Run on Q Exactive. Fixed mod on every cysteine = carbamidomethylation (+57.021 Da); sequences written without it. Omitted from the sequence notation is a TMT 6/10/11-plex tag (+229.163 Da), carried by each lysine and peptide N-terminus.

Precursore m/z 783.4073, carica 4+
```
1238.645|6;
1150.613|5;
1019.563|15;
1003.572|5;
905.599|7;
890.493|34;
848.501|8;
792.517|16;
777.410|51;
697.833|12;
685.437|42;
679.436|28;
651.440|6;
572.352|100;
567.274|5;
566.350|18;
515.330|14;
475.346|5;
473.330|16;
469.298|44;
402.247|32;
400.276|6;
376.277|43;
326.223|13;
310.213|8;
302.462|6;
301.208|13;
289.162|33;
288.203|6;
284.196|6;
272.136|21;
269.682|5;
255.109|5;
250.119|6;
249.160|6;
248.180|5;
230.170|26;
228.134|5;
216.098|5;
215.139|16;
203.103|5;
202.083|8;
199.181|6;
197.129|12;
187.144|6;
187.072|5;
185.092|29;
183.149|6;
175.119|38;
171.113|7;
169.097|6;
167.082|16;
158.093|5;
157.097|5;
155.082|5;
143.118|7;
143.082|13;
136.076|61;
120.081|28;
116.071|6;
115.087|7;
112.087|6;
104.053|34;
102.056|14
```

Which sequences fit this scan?
AVS[Phospho]PLLLTTTNSSEGLSMGNYIGLINR 99%

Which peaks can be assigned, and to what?
102.056: imm E; 104.053: imm M; 112.087: imm R-NH3; 136.076: imm Y; 143.118: int GL-CO; 158.093: y1-NH3; 171.113: int GL; 175.119: y1; 185.092: int TT-H2O; 187.072: int EG; 187.144: int LT-CO; 197.129: int LT-H2O; 202.083: int NS; 203.103: int TT; 215.139: int LT; 216.098: int TN; 228.134: int IN; 230.170: whole tag; 272.136: y2-NH3; 284.196: int IGL; 289.162: y2; 301.208: b1; 400.276: b2; 402.247: y3; 469.298: b3-H3PO4; 515.330: y4; 566.350: b4-H3PO4; 567.274: b3; 572.352: y5; 679.436: b5-H3PO4; 685.437: y6; 777.410: b5; 792.517: b6-H3PO4; 848.501: y7; 890.493: b6; 905.599: b7-H3PO4; 1003.572: b7; 1019.563: y9; 1150.613: y10

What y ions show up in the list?
y1, y2, y3, y4, y5, y6, y7, y9 and y10.

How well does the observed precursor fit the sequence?
Error in ppm: +0.5 (calculated m/z 783.4069).

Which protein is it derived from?
Interferon-induced, double-stranded RNA-activated protein kinase (EIF2AK2, P19525), residues 81 to 107.